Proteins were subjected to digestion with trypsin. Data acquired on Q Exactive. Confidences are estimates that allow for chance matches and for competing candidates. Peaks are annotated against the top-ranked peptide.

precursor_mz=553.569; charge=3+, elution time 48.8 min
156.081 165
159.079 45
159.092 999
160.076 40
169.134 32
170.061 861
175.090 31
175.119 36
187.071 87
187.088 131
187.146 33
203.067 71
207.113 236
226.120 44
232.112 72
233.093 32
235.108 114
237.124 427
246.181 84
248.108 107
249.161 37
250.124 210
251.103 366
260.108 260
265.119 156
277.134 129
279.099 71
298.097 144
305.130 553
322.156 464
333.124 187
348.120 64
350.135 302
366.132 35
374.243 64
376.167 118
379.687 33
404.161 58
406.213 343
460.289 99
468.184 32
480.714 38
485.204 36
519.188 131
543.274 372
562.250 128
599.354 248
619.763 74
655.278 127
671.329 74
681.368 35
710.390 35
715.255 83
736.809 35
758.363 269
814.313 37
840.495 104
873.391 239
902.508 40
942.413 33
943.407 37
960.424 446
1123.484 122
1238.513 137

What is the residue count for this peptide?
Length: 13 residues.

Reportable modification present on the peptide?
Yes, it bears carbamidomethylation on C11.

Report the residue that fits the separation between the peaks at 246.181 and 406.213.
Gap 160.032: cysteine (C) with carbamidomethylation, residue mass 160.031.

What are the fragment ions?
y2 +VK 246.18 | y3 +C(+57.02) 406.21 | y4 +H 543.27 | y5 +Q 671.33 | y6 +S 758.36 | y6++ 379.69 | y7 +D 873.39 | y8 +S 960.42 | y8++ 480.71 | y9 +Y 1123.48 | y9++ 562.25 | y10 +D 1238.51 | y10++ 619.76 | y11++ +A 655.28 | y12++ +Y 736.81 | y8-H2O 942.41 | y8-NH3 943.41 | a2 322.16 | int. DYS-H2O 348.12 | int. YAD 350.14 | int. DYS 366.13 | int. DSQH 468.18 | imm(W) 159.09

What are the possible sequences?
- WYADYSDSQHC(+57.02)VK: confident

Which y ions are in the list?
y2, y3, y4, y5, y6, y7, y8, y9, y10, y11 and y12.

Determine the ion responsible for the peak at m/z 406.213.
m/z 406.213, ion y3, the last 3 residues (CVK), charge 1+.

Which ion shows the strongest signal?
m/z 159.092 is assigned as imm(W), that is, the immonium ion of tryptophan.